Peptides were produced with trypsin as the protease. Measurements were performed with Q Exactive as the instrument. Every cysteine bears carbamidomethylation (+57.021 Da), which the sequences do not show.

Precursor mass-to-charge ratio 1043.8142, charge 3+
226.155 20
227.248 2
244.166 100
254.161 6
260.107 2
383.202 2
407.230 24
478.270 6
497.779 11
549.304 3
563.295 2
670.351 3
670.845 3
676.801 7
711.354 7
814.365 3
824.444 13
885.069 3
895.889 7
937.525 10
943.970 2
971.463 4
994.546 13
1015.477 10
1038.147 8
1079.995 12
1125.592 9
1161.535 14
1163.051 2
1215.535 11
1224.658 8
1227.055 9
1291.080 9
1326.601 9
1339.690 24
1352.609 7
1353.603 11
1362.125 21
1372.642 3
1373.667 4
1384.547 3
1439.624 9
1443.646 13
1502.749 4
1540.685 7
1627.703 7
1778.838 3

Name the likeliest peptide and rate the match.
1. RPEWAALLGMVDYSTSHDEYMQAAYPK (90%)

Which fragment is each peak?
226.16 -> y2-H2O+ | 244.17 -> y2+ | 254.16 -> b2+ | 260.11 -> int(MQ) | 383.20 -> b3+ | 407.23 -> y3+ | 478.27 -> y4+ | 497.78 -> b9++ | 549.30 -> y5+ | 563.30 -> b10++ | 670.35 -> b12++ | 676.80 -> y11++ | 711.35 -> b6+ | 814.37 -> y14++ | 824.44 -> b7+ | 895.89 -> y15++ | 937.53 -> b8+ | 971.46 -> y8+ | 994.55 -> b9+ | 1015.48 -> b18++ | 1038.15 -> precursor-NH3+++ | 1080.00 -> b19++ | 1125.59 -> b10+ | 1161.54 -> b20++ | 1215.54 -> y10+ | 1224.66 -> b11+ | 1227.06 -> b21++ | 1291.08 -> b22++ | 1326.60 -> b23++ | 1339.69 -> b12+ | 1352.61 -> y11+ | 1353.60 -> b24-NH3++ | 1362.13 -> b24++ | 1439.62 -> y12+ | 1443.65 -> b25++ | 1502.75 -> b13+ | 1540.69 -> y13+ | 1627.70 -> y14+